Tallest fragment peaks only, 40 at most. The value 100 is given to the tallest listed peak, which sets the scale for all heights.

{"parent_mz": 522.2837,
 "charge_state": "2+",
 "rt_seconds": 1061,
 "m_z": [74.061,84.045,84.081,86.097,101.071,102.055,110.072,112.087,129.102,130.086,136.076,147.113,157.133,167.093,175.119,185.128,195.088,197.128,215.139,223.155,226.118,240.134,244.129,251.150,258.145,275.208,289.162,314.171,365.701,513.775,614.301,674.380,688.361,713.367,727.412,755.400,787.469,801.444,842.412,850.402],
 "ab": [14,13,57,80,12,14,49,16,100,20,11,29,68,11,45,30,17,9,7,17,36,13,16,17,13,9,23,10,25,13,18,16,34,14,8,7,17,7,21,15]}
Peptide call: AIEVGRENR (98%)
Monoisotopic mass: 1042.5520 Da; Precursor mass error: +0.9 ppm; Bond coverage: 4 of 8; Source protein: Stress-induced-phosphoprotein 1 (STIP1, P31948); Location: 285-293; Observed mass: 1042.553 Da; Order not shown by the fragments: A1-I2, V4-E7
Fragment ions:
imm(L/I) 86.097
a2 157.133
y1 175.119
b2 185.128
y6(2+) 365.701
y2 289.162
y7-NH3 842.412
y5-NH3 614.301
imm(R-NH3) 112.087
y6-NH3 713.367
imm(E) 102.055
imm(E-H2O) 84.045
parent-NH3(2+) 513.775
b3 314.171
a7 727.412
b7 755.400

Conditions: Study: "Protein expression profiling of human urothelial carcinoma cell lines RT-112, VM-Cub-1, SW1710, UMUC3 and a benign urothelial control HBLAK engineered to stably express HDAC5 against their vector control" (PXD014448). The specimen is from Homo sapiens. Sample details: strain: VM-CUB-1; material: cultured cells; genotype: empty vector control; health: urothelial carcinoma; medium: DMEM GlutaMAX with 10% fetal calf serum. Digest: trypsin. Instrument: Q Exactive, HCD.